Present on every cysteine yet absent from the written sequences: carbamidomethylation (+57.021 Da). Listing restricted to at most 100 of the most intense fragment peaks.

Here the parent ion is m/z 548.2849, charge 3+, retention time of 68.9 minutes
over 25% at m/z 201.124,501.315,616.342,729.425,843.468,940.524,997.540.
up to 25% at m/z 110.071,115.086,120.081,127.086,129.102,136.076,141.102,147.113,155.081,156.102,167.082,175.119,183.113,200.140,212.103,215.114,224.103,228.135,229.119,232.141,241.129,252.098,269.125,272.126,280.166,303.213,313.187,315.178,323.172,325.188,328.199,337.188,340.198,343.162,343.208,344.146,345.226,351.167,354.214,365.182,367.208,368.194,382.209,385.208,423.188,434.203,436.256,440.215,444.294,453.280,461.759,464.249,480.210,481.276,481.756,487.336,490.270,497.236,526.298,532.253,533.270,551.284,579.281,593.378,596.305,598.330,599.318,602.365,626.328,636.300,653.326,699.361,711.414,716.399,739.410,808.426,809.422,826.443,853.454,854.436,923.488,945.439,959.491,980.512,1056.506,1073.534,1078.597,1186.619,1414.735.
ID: DIDILNDQNDALRK, probability 90%
PTMs: none
Precursor error: +0.4 ppm
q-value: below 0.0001
Observed mass: 1641.833 Da
Annotated peaks: 129.102 [y1-18], 147.113 [y1], 200.140 [y3-17^2], 201.124 [a2], 229.119 [b2], 303.213 [y2], 344.146 [b3], 487.336 [y4], 602.365 [y5], 699.361 [y12-17^2], 716.399 [y6], 959.491 [y8], 1056.506 [y9-17], 1073.534 [y9], 1186.619 [y10], 1414.735 [y12]

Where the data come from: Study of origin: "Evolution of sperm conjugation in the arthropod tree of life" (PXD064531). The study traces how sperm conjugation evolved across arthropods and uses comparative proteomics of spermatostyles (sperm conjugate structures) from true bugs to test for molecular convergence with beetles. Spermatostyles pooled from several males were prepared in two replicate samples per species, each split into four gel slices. Spermatostyles microdissected from seminal vesicles, sperm removed, solubilised in Laemmli buffer, separated by SDS-PAGE into 4 slices, in-gel trypsin digestion; nanoLC C18 90 min gradient on Orbitrap Fusion Lumos, data-dependent top-20 CID MS/MS. Conditions of this sample: organism: Cuerna striata; material: spermatostyles (pooled from several males); extract: SDS-PAGE gel slice, in-gel tryptic digest; fraction: gel slice 2. Enzyme: trypsin. The experiment used Orbitrap Fusion Lumos as its mass spectrometer.